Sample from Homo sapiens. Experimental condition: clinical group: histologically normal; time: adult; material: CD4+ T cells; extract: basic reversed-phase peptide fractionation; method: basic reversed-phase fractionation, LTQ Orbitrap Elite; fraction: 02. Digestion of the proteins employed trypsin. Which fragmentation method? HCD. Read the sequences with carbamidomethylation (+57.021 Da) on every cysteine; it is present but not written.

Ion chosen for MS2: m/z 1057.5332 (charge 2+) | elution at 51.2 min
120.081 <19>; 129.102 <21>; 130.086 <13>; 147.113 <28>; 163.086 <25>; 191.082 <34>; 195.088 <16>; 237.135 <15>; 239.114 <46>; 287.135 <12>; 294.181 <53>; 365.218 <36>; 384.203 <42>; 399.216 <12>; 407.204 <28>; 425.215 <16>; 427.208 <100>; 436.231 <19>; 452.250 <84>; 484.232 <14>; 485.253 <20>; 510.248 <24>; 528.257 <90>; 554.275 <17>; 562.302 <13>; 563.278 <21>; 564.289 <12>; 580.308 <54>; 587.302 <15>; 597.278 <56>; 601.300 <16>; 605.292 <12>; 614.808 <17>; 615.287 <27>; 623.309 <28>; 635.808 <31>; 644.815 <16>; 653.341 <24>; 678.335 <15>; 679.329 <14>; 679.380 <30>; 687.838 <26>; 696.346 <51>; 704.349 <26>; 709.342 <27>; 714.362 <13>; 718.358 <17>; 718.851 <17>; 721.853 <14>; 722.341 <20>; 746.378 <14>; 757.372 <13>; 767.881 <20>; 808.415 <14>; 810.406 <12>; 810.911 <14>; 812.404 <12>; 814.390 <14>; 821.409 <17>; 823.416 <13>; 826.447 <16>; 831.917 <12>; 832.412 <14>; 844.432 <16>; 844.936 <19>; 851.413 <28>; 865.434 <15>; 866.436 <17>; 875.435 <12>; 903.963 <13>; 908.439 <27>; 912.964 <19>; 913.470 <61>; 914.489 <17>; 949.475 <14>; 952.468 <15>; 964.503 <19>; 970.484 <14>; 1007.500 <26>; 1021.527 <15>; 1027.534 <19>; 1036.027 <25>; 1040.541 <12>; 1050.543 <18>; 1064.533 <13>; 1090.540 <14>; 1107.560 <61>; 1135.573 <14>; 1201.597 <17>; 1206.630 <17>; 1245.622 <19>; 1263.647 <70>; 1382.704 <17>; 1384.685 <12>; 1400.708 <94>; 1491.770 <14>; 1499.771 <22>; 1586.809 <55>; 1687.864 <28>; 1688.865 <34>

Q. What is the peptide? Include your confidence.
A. (+43.01)-FVHTSVHGVGHSFVQSAFK, 99%

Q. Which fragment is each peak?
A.
b3 427.208
y13 1400.708
b4 528.257
y4 452.250
y12 1263.647
y8 913.470
y10 1107.560
b5-H2O 597.278
y15 1586.809
y5 580.308
y2 294.181
b6-H2O 696.346
int. HT 239.114
y3 365.218
y16 13C 1688.865
b1 191.082
b12-H2O 2+ 635.808
y6 679.380
b7 851.413
y1 147.113
y16 1687.864
b8 908.439
b5 615.287
b13-H2O 2+ 709.342
b9 1007.500
a1 163.086
b4-H2O 510.248
y14 1499.771
y1-H2O 129.102
y5-NH3 563.278
b14 2+ 767.881
y16 2+ 13C 844.936
y17 2+ 912.964
y12-H2O 1245.622
imm. F 120.081
y9 1050.543
b13 2+ 718.358
y10 2+ 554.275
y11 1206.630
b11 1201.597
y13-H2O 1382.704
y7 826.447
y16 2+ 844.432
b11 2+ 601.300
int. VHTS 425.215
b12 2+ 644.815
int. HG 195.088
int. VH 237.135
y10-NH3 1090.540
b15 2+ 13C 832.412
y17-H2O 2+ 903.963
a7 823.416
b10 1064.533
y5-H2O 562.302
b6 714.362
y1-NH3 130.086
a3 399.216
b15 2+ 831.917
b16 2+ 875.435
int. QSA 287.135